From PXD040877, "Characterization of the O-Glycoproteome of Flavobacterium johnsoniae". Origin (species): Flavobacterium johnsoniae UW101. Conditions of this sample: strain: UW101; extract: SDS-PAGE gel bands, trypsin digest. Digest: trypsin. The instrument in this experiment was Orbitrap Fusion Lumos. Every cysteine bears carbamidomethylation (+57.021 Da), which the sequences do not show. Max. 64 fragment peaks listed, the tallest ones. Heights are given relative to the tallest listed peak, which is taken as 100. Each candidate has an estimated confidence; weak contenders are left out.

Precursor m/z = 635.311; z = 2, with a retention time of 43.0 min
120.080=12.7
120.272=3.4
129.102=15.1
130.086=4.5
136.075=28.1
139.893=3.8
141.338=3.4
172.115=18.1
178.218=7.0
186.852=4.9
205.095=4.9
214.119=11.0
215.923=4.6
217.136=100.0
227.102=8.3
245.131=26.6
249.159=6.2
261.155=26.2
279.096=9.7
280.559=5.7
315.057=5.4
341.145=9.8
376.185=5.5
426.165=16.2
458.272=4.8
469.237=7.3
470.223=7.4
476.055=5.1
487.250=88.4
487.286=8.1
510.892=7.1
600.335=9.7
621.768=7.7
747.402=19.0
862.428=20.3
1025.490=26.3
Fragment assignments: 261.16 is y(2), 487.25 is y(4), 600.34 is y(5), 747.40 is y(6), 862.43 is y(7), 1025.49 is y(8), 245.13 is b(2), 129.10 is y(1)-H2O, 130.09 is y(1)-NH3, 469.24 is y(4)-H2O, 470.22 is y(4)-NH3, 217.14 is a(2), 227.10 is internal PE, 279.10 is internal YD, 341.15 is internal PEN, 376.19 is internal DFL, 426.17 is internal YDF, 120.08 is imm F, 136.08 is imm Y
Assignment: MLYDFLPENK - high
Intensity explained: 80%; Bond coverage: 6 of 9; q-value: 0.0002; Taxon: Flavobacterium johnsoniae; Residues the ladder does not order: M1-L2, P7-E8, N9-K10